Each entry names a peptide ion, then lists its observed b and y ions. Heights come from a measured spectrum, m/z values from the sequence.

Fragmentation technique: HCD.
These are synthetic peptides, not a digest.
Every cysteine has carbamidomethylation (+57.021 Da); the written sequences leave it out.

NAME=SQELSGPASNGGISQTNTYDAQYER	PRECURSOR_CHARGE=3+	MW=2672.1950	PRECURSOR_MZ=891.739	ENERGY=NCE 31
#m/z (Th);I;assignment
175.119;353;y1
216.098;999;b2
304.162;112;y2
345.140;688;b3
458.225;225;b4
467.225;241;y3
545.257;92;b5
595.283;200;y4
602.278;96;b6
630.778;7;y10 2+
666.321;381;y5
699.331;32;b7
770.368;40;b8
781.348;367;y6
857.400;47;b9
944.411;324;y7
971.443;30;b10
987.943;26;y18 2+
1028.464;54;b11
1036.469;50;y19 2+
1045.458;237;y8
1064.980;26;y20 2+
1085.486;21;b12
1159.501;240;y9
1198.570;38;b13
1260.549;268;y10
1285.602;20;b14
1293.589;10;y24 2+
1388.608;61;y11
1475.640;130;y12
1514.708;8;b16
1588.724;17;y13
1628.751;6;b17
1645.745;5;y14
1702.767;9;y15
1816.810;9;y16

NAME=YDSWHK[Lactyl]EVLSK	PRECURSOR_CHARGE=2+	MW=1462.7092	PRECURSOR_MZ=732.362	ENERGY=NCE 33
#m/z (Th);I;assignment
147.113;436;y1
234.145;999;y2
279.098;403;b2
347.229;386;y3
366.130;215;b3
446.297;195;y4
456.761;406;y7 2+
509.717;90;b7 2+
549.801;122;y8 2+
552.209;21;b4
559.251;46;b8 2+
575.340;170;y5
593.317;366;y9 2+
650.830;263;y10 2+
659.309;19;b10 2+
689.268;218;b5
775.456;449;y6
889.384;285;b6
912.515;638;y7
1018.427;741;b7
1098.594;95;y8
1117.495;668;b8
1185.626;131;y9
1230.579;187;b9
1300.653;71;y10
1317.611;47;b10

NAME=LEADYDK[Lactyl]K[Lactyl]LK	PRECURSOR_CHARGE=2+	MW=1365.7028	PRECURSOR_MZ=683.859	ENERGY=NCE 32
#m/z (Th);I;assignment
147.113;339;y1
243.134;999;b2
260.197;102;y2
314.171;104;b3
388.232;33;y5 2+
429.198;95;b4
460.313;251;y3
469.763;95;y6 2+
592.261;25;b5
660.429;200;y4
707.288;12;b6
775.456;333;y5
938.519;361;y6
1053.546;372;y7
1124.583;916;y8
1253.626;103;y9

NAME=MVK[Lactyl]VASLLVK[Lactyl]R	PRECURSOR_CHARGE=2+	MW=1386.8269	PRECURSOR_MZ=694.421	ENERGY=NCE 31
#m/z (Th);I;assignment
175.119;198;y1
231.116;155;b2
375.235;130;y2
401.231;20;b7 2+
431.232;794;b3
474.303;128;y3
530.301;92;b4
579.366;30;y9 2+
587.388;198;y4
601.338;22;b5
607.365;2;b10 2+
628.900;9;y10 2+
688.370;1;b6
700.472;113;y5
787.504;371;y6
801.454;12;b7
858.541;999;y7
914.538;12;b8
957.609;697;y8
1013.606;3;b9
1157.725;331;y9
1213.722;4;b10
1256.794;14;y10

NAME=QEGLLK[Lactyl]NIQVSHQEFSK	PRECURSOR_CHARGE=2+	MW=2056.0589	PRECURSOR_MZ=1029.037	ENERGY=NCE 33
#m/z (Th);I;assignment
147.113;144;y1
234.145;254;y2
258.108;459;b2
315.130;549;b3
381.213;290;y3
428.214;511;b4
510.256;289;y4
541.298;193;b5
638.314;370;y5
775.373;522;y6
862.405;999;y7
961.474;563;y8
1089.532;390;y9
1202.616;550;y10
1316.659;911;y11
1419.759;150;b12
1516.775;786;y12
1629.859;269;y13

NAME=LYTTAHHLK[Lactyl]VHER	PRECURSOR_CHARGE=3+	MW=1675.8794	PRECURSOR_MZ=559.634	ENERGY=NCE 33
#m/z (Th);I;assignment
175.119;362;y1
277.155;222;b2
495.778;286;y7 2+
564.307;269;y8 2+
650.349;314;y10 2+
700.873;999;y11 2+
740.405;358;y5
782.405;759;y12 2+
853.489;614;y6
990.548;978;y7

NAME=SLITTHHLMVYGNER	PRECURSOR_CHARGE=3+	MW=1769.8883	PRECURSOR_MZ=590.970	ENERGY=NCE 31
#m/z (Th);I;assignment
175.119;639;y1
201.123;999;b2
209.606;23;y3 2+
304.162;70;y2
319.648;25;y5 2+
369.182;145;y6 2+
395.714;14;b7 2+
415.255;13;b4
452.256;227;b8 2+
475.226;267;y4
559.774;330;y9 2+
628.304;283;y10 2+
638.289;446;y5
653.362;44;b6
678.828;230;y11 2+
729.351;513;y12 2+
734.374;107;b13 2+
737.358;303;y6
785.893;380;y13 2+
790.421;133;b7
842.435;85;y14 2+
868.398;477;y7
981.482;339;y8
1118.541;404;y9
1133.614;10;b10
1255.600;42;y10

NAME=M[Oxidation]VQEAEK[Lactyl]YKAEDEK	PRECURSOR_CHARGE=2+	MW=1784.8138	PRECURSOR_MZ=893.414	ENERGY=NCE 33
#m/z (Th);I;assignment
147.113;906;y1
247.111;395;b2
276.155;999;y2
375.170;806;b3
504.212;341;b4
520.225;356;y4
591.262;723;y5
719.357;363;y6
882.420;455;y7
1082.536;546;y8
1211.579;509;y9
1282.616;563;y10
1411.659;648;y11

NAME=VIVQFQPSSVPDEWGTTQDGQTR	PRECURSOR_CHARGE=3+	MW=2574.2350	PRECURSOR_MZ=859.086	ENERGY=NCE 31
#m/z (Th);I;assignment
175.119;973;y1
213.160;397;b2
276.167;181;y2
312.228;267;b3
352.670;41;y6 2+
440.287;240;b4
461.247;666;y4
575.268;107;y10 2+
576.274;177;y5
587.355;226;b5
704.332;406;y6
715.414;480;b6
745.829;116;y13 2+
805.380;395;y7
882.395;32;y16 2+
899.499;53;b8
906.428;213;y8
963.449;999;y9
986.531;8;b9
1068.485;24;y19 2+
1085.599;149;b10
1132.514;13;y20 2+
1149.528;318;y10
1238.591;42;y22 2+
1278.571;67;y11
1393.598;48;y12
1490.651;393;y13